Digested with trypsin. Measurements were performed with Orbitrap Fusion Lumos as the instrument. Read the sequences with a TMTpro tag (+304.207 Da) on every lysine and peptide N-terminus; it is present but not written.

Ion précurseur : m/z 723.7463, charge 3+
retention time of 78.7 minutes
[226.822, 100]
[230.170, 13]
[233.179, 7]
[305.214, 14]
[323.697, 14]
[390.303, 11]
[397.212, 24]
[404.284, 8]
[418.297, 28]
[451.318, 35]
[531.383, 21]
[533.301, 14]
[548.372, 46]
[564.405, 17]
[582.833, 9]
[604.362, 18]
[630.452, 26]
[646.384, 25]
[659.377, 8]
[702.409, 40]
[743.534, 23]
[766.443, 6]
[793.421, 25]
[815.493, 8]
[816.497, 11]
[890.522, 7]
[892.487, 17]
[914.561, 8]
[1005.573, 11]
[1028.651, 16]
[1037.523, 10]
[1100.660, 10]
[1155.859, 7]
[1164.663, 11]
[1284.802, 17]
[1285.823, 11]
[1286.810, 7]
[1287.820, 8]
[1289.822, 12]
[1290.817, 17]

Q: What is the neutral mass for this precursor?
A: It is 2168.217 Da, since (m/z − 1.00728) × 3 gives that value.

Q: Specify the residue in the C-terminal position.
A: Lysine, K.

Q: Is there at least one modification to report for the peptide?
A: Yes. Modification entry: oxidation on M5 and oxidation on M12.

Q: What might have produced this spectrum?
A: GGNLM(+15.99)VLPLDQM(+15.99)LK
ID confidence: secure, 99%
Not ruled out: none

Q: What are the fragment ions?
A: 305.214 [intact tag] | 451.318 [y1] | 533.301 [b3] | 564.405 [y2] | 582.833 [y7^2] | 646.384 [b4] | 793.421 [b5] | 890.522 [y5-CH4SO] | 892.487 [b6] | 1005.573 [b7] | 1100.660 [y7-CH4SO] | 1164.663 [y7]

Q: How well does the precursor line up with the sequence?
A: Using the theoretical m/z of 723.7471, one obtains an error of -1.1 ppm.